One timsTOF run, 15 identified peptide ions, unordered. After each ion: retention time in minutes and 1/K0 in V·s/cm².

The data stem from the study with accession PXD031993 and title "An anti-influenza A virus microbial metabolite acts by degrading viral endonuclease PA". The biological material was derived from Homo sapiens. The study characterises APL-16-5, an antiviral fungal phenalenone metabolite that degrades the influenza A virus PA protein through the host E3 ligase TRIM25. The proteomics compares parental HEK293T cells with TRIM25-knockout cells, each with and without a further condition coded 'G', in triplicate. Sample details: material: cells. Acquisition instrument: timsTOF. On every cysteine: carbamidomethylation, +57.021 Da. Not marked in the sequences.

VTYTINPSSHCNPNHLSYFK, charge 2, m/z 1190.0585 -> 1/K0 1.292, RT 35.4 min
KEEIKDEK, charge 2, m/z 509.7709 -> 1/K0 0.829, RT 1.5 min
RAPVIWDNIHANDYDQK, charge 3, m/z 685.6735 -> 1/K0 0.930, RT 36.6 min
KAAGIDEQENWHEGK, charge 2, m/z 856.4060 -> 1/K0 1.057, RT 11.6 min
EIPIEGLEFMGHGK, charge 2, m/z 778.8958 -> 1/K0 1.084, RT 60.5 min
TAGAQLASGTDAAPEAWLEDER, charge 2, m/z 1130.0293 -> 1/K0 1.239, RT 57.6 min
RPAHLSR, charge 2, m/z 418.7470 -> 1/K0 0.770, RT 2.3 min
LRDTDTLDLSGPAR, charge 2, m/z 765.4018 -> 1/K0 1.019, RT 29.0 min
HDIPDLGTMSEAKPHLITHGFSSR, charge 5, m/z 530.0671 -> 1/K0 0.900, RT 42.1 min
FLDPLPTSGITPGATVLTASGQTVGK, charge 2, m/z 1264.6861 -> 1/K0 1.336, RT 77.1 min
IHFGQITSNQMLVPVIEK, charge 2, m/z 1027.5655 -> 1/K0 1.212, RT 65.2 min
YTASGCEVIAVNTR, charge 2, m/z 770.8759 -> 1/K0 1.005, RT 30.9 min
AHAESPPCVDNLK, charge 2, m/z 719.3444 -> 1/K0 0.997, RT 17.5 min
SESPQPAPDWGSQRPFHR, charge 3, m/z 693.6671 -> 1/K0 0.848, RT 27.0 min
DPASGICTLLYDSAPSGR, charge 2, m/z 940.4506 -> 1/K0 1.144, RT 66.4 min